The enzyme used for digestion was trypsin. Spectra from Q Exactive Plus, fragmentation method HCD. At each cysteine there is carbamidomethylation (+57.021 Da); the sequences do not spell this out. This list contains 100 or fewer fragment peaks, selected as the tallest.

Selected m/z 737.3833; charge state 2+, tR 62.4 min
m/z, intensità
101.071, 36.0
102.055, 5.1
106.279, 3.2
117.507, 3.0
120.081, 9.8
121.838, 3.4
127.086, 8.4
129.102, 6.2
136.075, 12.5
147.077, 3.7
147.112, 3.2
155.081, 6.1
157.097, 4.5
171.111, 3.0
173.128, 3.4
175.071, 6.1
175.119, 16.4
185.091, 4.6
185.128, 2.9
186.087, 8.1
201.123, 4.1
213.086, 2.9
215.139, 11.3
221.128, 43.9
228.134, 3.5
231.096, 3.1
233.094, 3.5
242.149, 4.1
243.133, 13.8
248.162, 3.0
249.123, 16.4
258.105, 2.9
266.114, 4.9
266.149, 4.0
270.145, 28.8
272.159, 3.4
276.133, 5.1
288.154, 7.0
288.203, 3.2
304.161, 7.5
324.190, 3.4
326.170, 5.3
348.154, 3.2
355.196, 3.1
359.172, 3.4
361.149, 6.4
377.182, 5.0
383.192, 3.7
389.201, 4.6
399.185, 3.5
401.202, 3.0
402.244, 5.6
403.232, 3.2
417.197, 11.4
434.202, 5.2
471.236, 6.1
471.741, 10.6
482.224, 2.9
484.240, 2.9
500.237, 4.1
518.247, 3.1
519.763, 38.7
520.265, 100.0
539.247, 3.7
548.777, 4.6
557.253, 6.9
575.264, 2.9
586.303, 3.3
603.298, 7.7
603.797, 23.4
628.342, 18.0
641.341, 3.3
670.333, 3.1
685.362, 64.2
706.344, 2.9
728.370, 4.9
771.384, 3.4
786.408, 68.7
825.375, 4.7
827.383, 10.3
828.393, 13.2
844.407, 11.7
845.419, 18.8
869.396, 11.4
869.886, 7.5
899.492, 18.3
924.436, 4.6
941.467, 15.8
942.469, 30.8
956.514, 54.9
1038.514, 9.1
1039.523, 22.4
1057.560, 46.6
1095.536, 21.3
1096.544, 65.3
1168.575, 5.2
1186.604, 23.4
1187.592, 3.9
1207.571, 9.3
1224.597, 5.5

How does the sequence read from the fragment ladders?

Precursor m/z 737.3833 at 2+ works out to 1472.752 Da neutral mass.

Take water plus a proton (19.018) as the start and read the y series from the C-terminus:
y1 175.119: +156.101 = R
y2 288.203: +113.084 = L/I
y3 402.244: +114.041 = N
y5 628.342: +226.098 = a gap (could be E + P, in either order)
y6 685.362: +57.020 = G
y7 786.408: +101.046 = T
y8 899.492: +113.084 = L/I
y9 956.514: +57.022 = G
y10 1057.560: +101.046 = T
y11 1186.604: +129.044 = E
From the final y ion to the full peptide (MH+): 287.16 = a gap (could be M + R, in either order)

b ladder, read from the N-terminal end, beginning with a proton (1.007):
b2 175.071: +174.064 = a mass that would fit S + S
b3 288.154: +113.083 = L/I
b4 417.197: +129.043 = E
b5 518.247: +101.050 = T
b6 575.264: +57.017 = G

Reading, N- to C-terminus: [174.064]LETGLTG[226.098]NLR (unresolved stretches are given as masses). Mass does not tell L from I, so L stands for either.

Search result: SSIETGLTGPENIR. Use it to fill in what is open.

- SS: calculated 174.064, observed 174.064
- PE: calculated 226.095, observed 226.098
Total: 1472.747 Da calculated, 1472.752 Da from the precursor.

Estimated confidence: 99%
Identified fragments: y1 at 175.119; y2 at 288.203; y3 at 402.244; y5 at 628.342; y6 at 685.362; y7 at 786.408; y8 at 899.492; y9 at 956.514; y10 at 1057.560; y11 at 1186.604; b2 at 175.071; b3 at 288.154; b4 at 417.197; b5 at 518.247; b6 at 575.264; y12-H2O(2+) at 641.341; b3-H2O at 270.145; b4-H2O at 399.185; b5-H2O at 500.237; b6-H2O at 557.253; b7-H2O at 670.333; b8-H2O at 771.384; a2 at 147.077; a4 at 389.201; parent-H2O(2+) at 728.370; internal TGL at 272.159; internal IETG at 401.202; imm(E) at 102.055